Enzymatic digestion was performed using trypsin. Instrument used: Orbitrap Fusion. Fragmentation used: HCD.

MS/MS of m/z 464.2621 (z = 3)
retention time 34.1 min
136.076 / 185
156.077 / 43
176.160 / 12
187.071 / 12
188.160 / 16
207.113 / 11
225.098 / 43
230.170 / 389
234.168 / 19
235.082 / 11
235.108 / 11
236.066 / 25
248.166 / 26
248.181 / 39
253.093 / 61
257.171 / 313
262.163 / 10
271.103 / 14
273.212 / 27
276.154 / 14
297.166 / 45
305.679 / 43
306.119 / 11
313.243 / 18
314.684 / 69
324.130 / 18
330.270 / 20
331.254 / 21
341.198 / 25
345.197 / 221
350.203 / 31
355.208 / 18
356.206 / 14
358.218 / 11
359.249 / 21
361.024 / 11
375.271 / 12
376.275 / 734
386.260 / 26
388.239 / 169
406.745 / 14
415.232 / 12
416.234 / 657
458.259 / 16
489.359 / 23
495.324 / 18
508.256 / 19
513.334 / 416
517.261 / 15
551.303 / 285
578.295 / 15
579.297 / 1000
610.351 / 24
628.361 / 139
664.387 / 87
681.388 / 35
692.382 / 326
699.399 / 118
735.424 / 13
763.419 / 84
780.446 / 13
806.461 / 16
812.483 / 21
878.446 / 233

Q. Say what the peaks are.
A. 136.076 is Y immonium, 187.071 is AD internal, 207.113 is AY-CO internal, 225.098 is DH-CO internal, 230.170 is tag ion, 235.108 is AY internal, 253.093 is DH internal, 257.171 is y2++, 305.679 is y3-H2O++, 314.684 is y3++, 324.130 is ADH internal, 341.198 is y4-H2O++, 345.197 is b1+, 350.203 is y4++, 359.249 is y1-NH3+, 376.275 is y1+, 388.239 is a2+, 406.745 is y5++, 416.234 is b2+, 458.259 is precursor-H2O+++, 495.324 is y2-H2O+, 508.256 is b7++, 513.334 is y2+, 551.303 is a3+, 579.297 is b3+, 610.351 is y3-H2O+, 628.361 is y3+, 664.387 is a4+, 681.388 is y4-H2O+, 692.382 is b4+, 699.399 is y4+, 735.424 is a5+, 763.419 is b5+, 812.483 is y5+, 878.446 is b6+

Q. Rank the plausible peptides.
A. (tmt)-DAYLADHK(tmt) (99%)

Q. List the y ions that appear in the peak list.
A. y1, y2, y3, y4 and y5.

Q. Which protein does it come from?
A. Adenylate cyclase type 2 (Ac76E, Q9VW60), residues 477 to 484.